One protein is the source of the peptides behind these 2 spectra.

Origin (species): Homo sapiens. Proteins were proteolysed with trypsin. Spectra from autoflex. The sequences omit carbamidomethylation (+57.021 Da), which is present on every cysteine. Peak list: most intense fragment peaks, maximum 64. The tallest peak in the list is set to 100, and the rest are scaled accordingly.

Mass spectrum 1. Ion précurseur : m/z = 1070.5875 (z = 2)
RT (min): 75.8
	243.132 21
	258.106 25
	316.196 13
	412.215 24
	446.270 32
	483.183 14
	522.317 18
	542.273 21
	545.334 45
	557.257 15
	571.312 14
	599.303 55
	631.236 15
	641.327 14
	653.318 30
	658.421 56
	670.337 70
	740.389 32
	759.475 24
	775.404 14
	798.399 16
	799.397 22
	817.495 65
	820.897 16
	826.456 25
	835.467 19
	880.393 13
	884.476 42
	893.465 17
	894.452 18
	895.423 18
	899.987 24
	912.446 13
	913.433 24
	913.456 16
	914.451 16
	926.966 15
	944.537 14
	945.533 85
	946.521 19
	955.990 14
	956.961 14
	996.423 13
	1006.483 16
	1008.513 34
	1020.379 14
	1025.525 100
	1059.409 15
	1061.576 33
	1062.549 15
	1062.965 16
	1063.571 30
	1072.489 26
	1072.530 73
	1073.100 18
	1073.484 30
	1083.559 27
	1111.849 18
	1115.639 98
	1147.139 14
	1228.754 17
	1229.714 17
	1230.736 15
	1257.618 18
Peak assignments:
446.27: y4
545.33: y5 +V
658.42: y6 +L
759.48: y7 +T
945.53: y9 +EG
1115.64: y11 +GL
835.47: y16^2
899.99: y17^2 +E
599.30: b5
670.34: b6 +A
798.40: b7 +Q
912.45: b8 +N
1025.53: b9 +L
826.46: y16-H2O^2
955.99: y18-NH3^2
653.32: b6-NH3
895.42: b8-NH3
1008.51: b9-NH3
571.31: a5
1061.58: parent-H2O^2
243.13: int(LE)
258.11: int(EQ)
Best candidate: VLEEQAQNLGLEGTLVSLAR (confident, 99%)

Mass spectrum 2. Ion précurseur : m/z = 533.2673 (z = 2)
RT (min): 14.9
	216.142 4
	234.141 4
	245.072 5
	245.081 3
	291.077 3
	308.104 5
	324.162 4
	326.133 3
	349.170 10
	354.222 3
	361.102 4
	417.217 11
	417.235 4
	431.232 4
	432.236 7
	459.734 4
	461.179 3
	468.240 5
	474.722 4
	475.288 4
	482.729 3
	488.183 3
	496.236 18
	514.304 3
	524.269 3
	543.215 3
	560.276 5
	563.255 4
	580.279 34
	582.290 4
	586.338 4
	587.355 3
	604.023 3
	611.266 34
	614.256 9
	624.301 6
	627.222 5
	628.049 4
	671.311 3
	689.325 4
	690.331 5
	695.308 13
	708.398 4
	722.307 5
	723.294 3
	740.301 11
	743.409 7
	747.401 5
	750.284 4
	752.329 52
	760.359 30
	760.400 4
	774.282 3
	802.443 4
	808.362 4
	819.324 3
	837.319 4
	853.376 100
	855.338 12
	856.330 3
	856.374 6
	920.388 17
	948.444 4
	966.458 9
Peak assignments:
417.22: y4
580.28: y5 +Y
695.31: y6 +D
752.33: y7 +G
853.38: y8 +T
966.46: y9 +L
563.26: y5-NH3
948.44: y9-H2O
474.72: y9-H2O^2
468.24: b5-H2O
Best candidate: VLTGDYGQGR (confident, 99%)

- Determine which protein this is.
  Protein mono-ADP-ribosyltransferase PARP10 (PARP10, Q53GL7).

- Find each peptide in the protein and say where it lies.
  VLEEQAQNLGLEGTLVSLAR (149-168), VLTGDYGQGR (948-957).

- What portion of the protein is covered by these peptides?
  Coverage: 30 of 1025 residues, 3%.